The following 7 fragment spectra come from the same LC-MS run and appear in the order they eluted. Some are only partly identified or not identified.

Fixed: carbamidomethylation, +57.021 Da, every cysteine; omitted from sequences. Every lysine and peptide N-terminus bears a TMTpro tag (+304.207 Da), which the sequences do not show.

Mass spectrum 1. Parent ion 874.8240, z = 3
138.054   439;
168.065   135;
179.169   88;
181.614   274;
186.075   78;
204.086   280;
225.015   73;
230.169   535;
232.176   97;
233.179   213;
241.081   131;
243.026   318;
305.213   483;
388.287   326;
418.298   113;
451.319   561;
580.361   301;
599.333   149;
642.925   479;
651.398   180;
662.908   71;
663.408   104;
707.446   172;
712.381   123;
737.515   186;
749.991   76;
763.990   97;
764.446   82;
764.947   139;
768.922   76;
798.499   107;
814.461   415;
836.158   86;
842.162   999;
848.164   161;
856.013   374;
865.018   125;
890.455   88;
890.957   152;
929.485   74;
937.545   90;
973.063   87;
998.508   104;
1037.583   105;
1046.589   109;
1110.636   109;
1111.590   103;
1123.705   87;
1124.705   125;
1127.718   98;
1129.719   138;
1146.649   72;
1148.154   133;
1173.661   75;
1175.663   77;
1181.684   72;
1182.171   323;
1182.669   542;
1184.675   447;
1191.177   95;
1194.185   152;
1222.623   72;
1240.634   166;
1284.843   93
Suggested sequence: KKDELS(+79.97)DYAEK, 0.99
Protein: Transcriptional regulator ATRX (ATRX, P46100)
Fragment annotation: 451.319 y(1), 580.361 y(2), 651.398 y(3), 814.461 y(4), 929.485 y(5), 737.515 b(1), 1284.843 b(3), 642.925 b(3)^2, 707.446 b(4)^2, 763.990 b(5)^2, 998.508 y(6)-98, 1111.590 y(7)-98, 1240.634 y(8)-98, 798.499 b(6)-98^2, 856.013 b(7)-98^2, 937.545 b(8)-98^2, 973.063 b(9)-98^2, 1037.583 b(10)-98^2, 842.162 parent-98^3, 305.213 tag ion

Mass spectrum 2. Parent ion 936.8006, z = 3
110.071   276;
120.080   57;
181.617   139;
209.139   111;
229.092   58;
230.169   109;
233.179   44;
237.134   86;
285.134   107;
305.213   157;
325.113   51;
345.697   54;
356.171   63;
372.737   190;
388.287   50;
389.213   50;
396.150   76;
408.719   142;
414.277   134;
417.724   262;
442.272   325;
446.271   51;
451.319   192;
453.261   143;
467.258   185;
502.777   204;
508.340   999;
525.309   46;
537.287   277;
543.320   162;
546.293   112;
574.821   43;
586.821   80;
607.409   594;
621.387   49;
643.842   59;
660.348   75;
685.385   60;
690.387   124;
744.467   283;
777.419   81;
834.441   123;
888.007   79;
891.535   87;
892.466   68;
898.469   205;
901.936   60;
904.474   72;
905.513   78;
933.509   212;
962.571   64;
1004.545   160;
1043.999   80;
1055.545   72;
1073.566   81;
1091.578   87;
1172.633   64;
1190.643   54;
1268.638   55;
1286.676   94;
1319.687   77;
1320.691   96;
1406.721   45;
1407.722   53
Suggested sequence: HTFSGVASVESSS(+79.97)GEAFHVGK, 0.50; HTFSGVASVESS(+79.97)SGEAFHVGK, 0.40; HTFSGVASVES(+79.97)SSGEAFHVGK, 0.05
The fragments leave the site open.
Protein: Alpha-2-HS-glycoprotein (AHSG, P12763)
Fragment annotation, taking the likeliest candidate: 451.319 y(1), 508.340 y(2), 607.409 y(3), 744.467 y(4), 372.737 y(4)^2, 891.535 y(5), 446.271 y(5)^2, 962.571 y(6), 574.821 y(8)^2, 442.272 b(1), 543.320 b(2), 690.387 b(3), 345.697 b(3)^2, 777.419 b(4), 389.213 b(4)^2, 834.441 b(5), 417.724 b(5)^2, 933.509 b(6), 467.258 b(6)^2, 1004.545 b(7), 502.777 b(7)^2, 1091.578 b(8), 546.293 b(8)^2, 1190.643 b(9), 1319.687 b(10), 660.348 b(10)^2, 1406.721 b(11), 525.309 b(2)-18, 408.719 b(5)-18^2, 1073.566 b(8)-18, 537.287 b(8)-18^2, 1172.633 b(9)-18, 586.821 b(9)-18^2, 414.277 a(1), 905.513 a(6), 209.139 internal HV-28, 237.134 internal HV, 285.134 internal FH, 356.171 internal AFH, 110.071 imm H, 120.080 imm F, 305.213 tag ion, 1320.691 b(10)+i, 1407.722 b(11)+i

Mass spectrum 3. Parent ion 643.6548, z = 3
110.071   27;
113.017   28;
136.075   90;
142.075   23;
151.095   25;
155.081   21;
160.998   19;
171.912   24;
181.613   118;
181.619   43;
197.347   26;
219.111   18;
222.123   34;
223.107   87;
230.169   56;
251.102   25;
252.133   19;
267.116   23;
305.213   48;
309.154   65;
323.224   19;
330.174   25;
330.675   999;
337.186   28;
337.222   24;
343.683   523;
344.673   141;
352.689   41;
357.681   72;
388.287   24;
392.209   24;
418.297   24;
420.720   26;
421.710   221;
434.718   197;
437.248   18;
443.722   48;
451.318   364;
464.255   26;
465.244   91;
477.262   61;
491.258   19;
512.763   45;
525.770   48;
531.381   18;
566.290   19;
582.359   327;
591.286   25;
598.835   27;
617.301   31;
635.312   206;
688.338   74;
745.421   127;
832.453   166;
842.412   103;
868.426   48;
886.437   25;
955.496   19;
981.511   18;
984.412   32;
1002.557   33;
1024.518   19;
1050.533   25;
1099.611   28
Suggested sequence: CTS(+79.97)PPGLSYMK, 0.99
Protein: Protein Shroom2 (SHROOM2, Q13796)
Fragment annotation: 451.318 y(1), 582.359 y(2), 745.421 y(3), 832.453 y(4), 1002.557 y(6), 1099.611 y(7), 598.835 y(8)^2, 465.244 b(1), 566.290 b(2), 984.412 b(6), 635.312 b(3)-98, 886.437 b(6)-98, 437.248 a(1), 252.133 internal PPG, 136.075 imm Y, 305.213 tag ion

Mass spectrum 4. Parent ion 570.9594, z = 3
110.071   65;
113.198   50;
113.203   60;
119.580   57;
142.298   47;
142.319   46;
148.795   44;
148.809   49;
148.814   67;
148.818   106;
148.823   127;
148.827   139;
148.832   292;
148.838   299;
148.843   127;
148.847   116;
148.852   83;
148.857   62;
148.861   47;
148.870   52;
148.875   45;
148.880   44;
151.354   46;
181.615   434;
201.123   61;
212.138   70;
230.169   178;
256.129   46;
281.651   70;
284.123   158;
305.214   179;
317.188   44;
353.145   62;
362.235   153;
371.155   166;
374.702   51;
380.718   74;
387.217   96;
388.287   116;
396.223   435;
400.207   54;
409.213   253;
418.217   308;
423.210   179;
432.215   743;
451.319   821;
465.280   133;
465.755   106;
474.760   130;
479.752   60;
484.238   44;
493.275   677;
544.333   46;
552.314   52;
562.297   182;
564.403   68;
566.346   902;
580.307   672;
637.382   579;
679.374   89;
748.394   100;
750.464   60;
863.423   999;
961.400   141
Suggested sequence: GMSVS(+79.97)DLADK, 0.98
Protein: MICOS complex subunit MIC60 (IMMT, Q16891)
Fragment annotation: 451.319 y(1), 566.346 y(2), 637.382 y(3), 750.464 y(4), 362.235 b(1), 493.275 b(2), 580.307 b(3), 679.374 b(4), 961.400 b(6), 562.297 b(3)-18, 748.394 b(5)-98, 863.423 b(6)-98, 465.280 a(2), 552.314 a(3), 305.214 tag ion

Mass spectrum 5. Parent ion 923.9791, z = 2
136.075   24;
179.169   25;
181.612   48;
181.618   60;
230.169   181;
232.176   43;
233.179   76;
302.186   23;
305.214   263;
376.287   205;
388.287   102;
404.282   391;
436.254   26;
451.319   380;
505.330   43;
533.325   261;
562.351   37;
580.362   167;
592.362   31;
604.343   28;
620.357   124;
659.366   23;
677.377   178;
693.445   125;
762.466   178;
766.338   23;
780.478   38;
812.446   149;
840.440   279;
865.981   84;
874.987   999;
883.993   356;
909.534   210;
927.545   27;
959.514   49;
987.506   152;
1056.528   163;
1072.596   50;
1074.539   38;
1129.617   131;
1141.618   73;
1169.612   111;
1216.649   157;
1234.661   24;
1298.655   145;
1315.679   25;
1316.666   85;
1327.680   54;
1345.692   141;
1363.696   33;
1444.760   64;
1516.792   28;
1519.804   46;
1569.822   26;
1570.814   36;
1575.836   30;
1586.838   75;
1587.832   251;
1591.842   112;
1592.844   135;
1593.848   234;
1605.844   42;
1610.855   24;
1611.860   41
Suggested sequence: VESGYFS(+79.97)LEK, 0.99
Protein: Myosin phosphatase Rho-interacting protein (MPRIP, Q6WCQ1)
Fragment annotation: 451.319 y(1), 580.362 y(2), 693.445 y(3), 404.282 b(1), 533.325 b(2), 620.357 b(3), 677.377 b(4), 840.440 b(5), 987.506 b(6), 562.351 y(2)-18, 762.466 y(4)-98, 909.534 y(5)-98, 1072.596 y(6)-98, 1129.617 y(7)-98, 1216.649 y(8)-98, 1345.692 y(9)-98, 659.366 b(4)-18, 1056.528 b(7)-98, 1169.612 b(8)-98, 1298.655 b(9)-98, 376.287 a(1), 505.330 a(2), 592.362 a(3), 812.446 a(5), 959.514 a(6), 874.987 parent-98^2, 136.075 imm Y, 305.214 tag ion

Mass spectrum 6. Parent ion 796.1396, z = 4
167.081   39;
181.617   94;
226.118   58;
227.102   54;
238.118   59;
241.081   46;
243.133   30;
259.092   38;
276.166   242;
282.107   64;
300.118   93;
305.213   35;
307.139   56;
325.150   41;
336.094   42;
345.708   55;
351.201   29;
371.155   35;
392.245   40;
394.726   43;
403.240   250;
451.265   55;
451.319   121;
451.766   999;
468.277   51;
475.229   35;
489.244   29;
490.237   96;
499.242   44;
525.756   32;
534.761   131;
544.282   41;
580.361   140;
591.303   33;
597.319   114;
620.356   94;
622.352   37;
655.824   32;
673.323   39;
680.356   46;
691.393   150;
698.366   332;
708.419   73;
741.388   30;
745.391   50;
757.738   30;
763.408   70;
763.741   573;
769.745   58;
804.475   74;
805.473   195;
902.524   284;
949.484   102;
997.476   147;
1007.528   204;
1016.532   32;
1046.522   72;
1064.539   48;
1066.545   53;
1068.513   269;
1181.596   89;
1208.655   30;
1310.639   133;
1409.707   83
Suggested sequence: YETPSDAIEVIS(+79.97)PASS(+79.97)PAPPQEK, 0.65; YETPSDAIEVISPAS(+79.97)S(+79.97)PAPPQEK, 0.20; YETPSDAIEVIS(+79.97)PAS(+79.97)SPAPPQEK, 0.15
The fragments leave the site open.
Protein: Nuclear receptor corepressor 1 (NCOR1, O75376)
Fragment annotation, taking the likeliest candidate: 451.319 y(1), 580.361 y(2), 708.419 y(3), 805.473 y(4), 403.240 y(4)^2, 902.524 y(5), 451.766 y(5)^2, 468.277 b(1), 597.319 b(2), 698.366 b(3), 997.476 b(6), 1068.513 b(7), 1181.596 b(8), 1310.639 b(9), 1409.707 b(10), 691.393 y(3)-17, 345.708 y(3)-18^2, 394.726 y(4)-17^2, 680.356 b(3)-18, 226.118 internal PQ, 243.133 internal IE, 282.107 internal PSD-18, 300.118 internal PSD, 336.094 internal S(+79.97)PA, 371.155 internal PSDA, 305.213 tag ion

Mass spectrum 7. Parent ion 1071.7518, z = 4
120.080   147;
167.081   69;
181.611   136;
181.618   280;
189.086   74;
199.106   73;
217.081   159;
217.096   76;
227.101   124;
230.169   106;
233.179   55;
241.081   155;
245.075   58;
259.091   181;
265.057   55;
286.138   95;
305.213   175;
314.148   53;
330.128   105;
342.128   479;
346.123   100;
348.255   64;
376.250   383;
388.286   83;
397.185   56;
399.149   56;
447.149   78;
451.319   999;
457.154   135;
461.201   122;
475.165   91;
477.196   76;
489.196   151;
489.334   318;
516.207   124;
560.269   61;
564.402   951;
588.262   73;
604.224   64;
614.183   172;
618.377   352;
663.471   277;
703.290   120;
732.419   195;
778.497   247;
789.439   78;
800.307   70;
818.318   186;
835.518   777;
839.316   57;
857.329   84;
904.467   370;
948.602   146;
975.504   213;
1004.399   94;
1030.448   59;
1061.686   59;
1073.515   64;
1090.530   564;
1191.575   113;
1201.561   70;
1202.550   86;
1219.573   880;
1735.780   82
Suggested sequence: ALENGDADEPS(+79.97)FSDPEDFVDDVSEEELLGDVLK, 0.45; ALENGDADEPSFS(+79.97)DPEDFVDDVSEEELLGDVLK, 0.30; ALENGDADEPSFSDPEDFVDDVS(+79.97)EEELLGDVLK, 0.25
The fragments leave the site open.
Protein: Eukaryotic translation initiation factor 3 subunit B (EIF3B, P55884)
Fragment annotation, taking the likeliest candidate: 451.319 y(1), 564.402 y(2), 663.471 y(3), 778.497 y(4), 835.518 y(5), 948.602 y(6), 1061.686 y(7), 376.250 b(1), 489.334 b(2), 618.377 b(3), 732.419 b(4), 789.439 b(5), 904.467 b(6), 975.504 b(7), 1090.530 b(8), 1219.573 b(9), 1201.561 b(9)-18, 1202.550 b(9)-17, 348.255 a(1), 1191.575 a(9), 189.086 internal SE-28, 199.106 internal EP-28, 217.081 internal SE, 227.101 internal EP, 241.081 internal EE-18, 245.075 internal DE, 259.091 internal EE, 265.057 internal PS(+79.97), 286.138 internal LGD, 330.128 internal VDD, 342.128 internal DEP, 346.123 internal SEE, 457.154 internal DPED, 475.165 internal SEEE, 477.196 internal DFVD, 489.196 internal PEDF, 588.262 internal PEDFV, 614.183 internal PS(+79.97)FSD, 703.290 internal PEDFVD, 120.080 imm F, 305.213 tag ion

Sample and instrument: Origin (species): Homo sapiens. Urea lysis, reduction/alkylation, LysC/trypsin digestion, TMT16 labelling, pooling, Fe-NTA phosphopeptide enrichment, StageTip desalting; hrMS2 on Orbitrap Eclipse (flow-through fractionated by basic reverse phase for RTS-SPS-MS3). Recorded for this sample: strain: RPE1; material: cells; tmt mix: wild type and Cdh1 mutant, barasertib and untreated. Digested with trypsin. Instrument used: Orbitrap Eclipse. Fragmentation used: HCD.